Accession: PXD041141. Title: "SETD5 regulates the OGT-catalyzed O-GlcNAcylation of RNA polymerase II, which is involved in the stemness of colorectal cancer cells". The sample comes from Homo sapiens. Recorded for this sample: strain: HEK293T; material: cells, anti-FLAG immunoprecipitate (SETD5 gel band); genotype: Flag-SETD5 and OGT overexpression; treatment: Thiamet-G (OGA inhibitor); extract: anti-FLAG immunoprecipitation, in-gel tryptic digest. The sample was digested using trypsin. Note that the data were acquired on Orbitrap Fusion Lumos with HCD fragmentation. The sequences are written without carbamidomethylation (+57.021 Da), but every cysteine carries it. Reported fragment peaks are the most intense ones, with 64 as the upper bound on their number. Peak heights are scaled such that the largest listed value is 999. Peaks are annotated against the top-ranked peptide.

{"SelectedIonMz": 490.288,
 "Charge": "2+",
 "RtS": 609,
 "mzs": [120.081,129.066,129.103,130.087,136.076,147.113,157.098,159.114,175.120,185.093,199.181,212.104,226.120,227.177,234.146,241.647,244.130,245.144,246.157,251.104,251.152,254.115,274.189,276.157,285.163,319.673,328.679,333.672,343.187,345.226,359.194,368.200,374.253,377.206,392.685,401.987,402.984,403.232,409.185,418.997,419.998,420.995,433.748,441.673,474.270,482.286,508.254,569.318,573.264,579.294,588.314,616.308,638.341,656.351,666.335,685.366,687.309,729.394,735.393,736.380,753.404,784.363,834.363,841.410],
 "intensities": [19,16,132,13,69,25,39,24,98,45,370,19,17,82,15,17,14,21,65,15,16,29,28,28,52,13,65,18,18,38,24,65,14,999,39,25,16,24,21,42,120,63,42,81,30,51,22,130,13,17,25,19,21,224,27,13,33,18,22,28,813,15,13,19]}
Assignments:
175.12  y1 +R
246.16  y2 +A
345.23  y3 +V
482.29  y4 +H
241.65  y4^2+
569.32  y5 +S
285.16  y5^2+
656.35  y6 +S
328.68  y6^2+
753.40  y7 +P
377.21  y7^2+
433.75  y8^2+ +L
227.18  b2 +LL
403.23  b8^2+
276.16  y5-H2O^2+
638.34  y6-H2O
319.67  y6-H2O^2+
735.39  y7-H2O
736.38  y7-NH3
368.20  y7-H2O^2+
199.18  a2
157.10  internal PS-CO
185.09  internal PS
409.19  internal PSSH
508.25  internal PSSHV
579.29  internal PSSHVA
Peptide: LLPSSHVAR
ID confidence: firm
Modifications: none; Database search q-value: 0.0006; Taxon: Homo sapiens; Neutral mass: 978.561 Da; Residues the ladder does not order: none